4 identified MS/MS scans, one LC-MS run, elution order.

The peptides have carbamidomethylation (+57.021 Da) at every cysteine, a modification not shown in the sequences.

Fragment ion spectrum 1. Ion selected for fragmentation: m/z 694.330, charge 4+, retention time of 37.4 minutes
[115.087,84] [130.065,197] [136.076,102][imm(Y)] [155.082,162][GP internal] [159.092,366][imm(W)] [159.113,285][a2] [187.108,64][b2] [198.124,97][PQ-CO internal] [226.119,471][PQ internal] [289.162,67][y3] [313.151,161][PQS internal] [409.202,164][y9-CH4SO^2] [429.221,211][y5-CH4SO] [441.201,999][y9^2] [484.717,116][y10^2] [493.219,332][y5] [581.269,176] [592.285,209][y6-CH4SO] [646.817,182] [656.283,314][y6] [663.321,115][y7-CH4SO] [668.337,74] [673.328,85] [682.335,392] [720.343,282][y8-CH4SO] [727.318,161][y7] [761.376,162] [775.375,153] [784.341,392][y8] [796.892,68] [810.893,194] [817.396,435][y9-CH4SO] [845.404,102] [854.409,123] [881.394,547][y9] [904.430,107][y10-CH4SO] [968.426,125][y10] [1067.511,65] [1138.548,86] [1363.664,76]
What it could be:
- SVPQSGPTVRPQEDAWASPGAYGM[Oxidation]GGR: fairly high
Molecular formula: C118H180N36O40S
Monoisotopic mass: 2773.2878 Da
Bonds covered: 8 of 26

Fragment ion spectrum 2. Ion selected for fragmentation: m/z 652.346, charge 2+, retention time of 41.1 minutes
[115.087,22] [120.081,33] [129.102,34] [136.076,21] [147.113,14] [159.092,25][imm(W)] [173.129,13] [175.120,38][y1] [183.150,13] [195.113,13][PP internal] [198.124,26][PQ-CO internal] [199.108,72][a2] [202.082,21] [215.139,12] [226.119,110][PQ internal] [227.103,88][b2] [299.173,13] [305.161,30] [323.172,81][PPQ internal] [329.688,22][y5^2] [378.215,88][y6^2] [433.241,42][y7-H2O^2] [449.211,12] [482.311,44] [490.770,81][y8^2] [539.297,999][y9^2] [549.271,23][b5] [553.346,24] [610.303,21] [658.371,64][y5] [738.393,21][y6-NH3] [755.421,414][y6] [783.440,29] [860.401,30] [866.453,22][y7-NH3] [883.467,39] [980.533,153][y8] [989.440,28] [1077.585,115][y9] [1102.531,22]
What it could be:
- PEPPQPPISWR: high
Molecular formula: C61H90N16O16
Monoisotopic mass: 1302.6721 Da
Bonds covered: 5 of 10

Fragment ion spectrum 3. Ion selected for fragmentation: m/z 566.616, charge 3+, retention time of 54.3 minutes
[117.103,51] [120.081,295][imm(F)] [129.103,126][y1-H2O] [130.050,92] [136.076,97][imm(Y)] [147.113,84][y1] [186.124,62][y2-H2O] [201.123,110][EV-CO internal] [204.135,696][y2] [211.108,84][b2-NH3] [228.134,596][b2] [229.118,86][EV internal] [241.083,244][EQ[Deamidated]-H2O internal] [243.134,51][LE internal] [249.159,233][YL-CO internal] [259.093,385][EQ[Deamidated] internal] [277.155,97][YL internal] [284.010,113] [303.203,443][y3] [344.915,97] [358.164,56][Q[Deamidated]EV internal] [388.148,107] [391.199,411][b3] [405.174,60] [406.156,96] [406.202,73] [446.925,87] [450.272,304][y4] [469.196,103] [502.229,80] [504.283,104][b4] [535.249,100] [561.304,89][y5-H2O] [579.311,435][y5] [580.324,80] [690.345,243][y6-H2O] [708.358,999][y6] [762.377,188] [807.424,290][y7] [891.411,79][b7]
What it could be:
- VQYLEQ[Deamidated]EVEEFVGK: high
Molecular formula: C77H116N16O27
Monoisotopic mass: 1696.8196 Da
Bonds covered: 10 of 13

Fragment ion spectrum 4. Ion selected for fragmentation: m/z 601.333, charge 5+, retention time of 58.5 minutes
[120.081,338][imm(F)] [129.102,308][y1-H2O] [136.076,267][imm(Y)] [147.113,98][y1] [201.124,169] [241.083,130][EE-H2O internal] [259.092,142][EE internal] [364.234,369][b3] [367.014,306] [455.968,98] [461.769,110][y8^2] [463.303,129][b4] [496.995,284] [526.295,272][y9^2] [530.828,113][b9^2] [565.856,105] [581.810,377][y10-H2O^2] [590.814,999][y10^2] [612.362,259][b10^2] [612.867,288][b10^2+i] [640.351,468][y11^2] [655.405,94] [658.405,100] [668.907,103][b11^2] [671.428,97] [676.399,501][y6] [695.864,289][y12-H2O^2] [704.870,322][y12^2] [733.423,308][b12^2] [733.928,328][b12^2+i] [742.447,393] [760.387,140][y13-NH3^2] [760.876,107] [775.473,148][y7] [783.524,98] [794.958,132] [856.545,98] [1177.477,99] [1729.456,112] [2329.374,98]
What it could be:
- IIHVLEKVQYLEQEVEEFVGKKTDK at M+1: fairly high
Molecular formula: C137H221N33O42
Monoisotopic mass: 3000.6172 Da
Bonds covered: 14 of 24

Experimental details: The sample derives from Homo sapiens. The digestion used trypsin. Fragmented by HCD.